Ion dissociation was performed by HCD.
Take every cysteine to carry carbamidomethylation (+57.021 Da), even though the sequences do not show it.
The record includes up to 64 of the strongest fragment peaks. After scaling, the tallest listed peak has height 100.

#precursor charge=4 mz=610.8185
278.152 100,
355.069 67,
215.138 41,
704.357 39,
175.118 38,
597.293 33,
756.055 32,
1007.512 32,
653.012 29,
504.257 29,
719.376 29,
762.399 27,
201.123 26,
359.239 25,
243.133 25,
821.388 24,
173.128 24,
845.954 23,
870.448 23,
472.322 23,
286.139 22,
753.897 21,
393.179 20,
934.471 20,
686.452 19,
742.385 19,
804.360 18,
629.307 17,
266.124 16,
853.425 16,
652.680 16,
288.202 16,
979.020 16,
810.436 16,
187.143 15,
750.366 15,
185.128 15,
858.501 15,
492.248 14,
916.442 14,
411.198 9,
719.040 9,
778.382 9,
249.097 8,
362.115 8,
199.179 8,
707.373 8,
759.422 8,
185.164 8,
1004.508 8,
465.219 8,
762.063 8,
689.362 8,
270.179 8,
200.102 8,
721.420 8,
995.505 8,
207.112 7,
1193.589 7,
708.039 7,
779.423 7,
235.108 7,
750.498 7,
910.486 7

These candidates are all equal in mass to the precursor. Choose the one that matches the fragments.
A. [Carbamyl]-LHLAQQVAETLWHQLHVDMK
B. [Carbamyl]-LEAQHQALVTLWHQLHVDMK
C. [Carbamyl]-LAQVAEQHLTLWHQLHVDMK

The peptide is [Carbamyl]-LEAQHQALVTLWHQLHVDMK (B). Matching the b and y ions to the spectrum gives 12 for A, 21 for B and 12 for C.

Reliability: 99%
Ions assigned:
mz,ion
173.128,internal VT-CO
185.128,internal AL
187.143,internal TL-CO
200.102,internal AQ
201.123,internal VT
215.138,internal TL
266.124,internal QH
278.152,y2
286.139,b2
393.179,y3
411.198,b7²⁺
465.219,internal AQHQ
492.248,y4
504.257,y8²⁺
597.293,y9²⁺
629.307,y5
652.680,y16³⁺
653.012,y16³⁺+i
704.357,y11²⁺
719.040,y18³⁺
742.385,y6
753.897,y12²⁺
762.063,y19³⁺
804.360,b7-NH3
810.436,y13²⁺
821.388,b7
845.954,y14²⁺
853.425,y7-NH3
870.448,y7
934.471,b8
1007.512,y8
1193.589,y9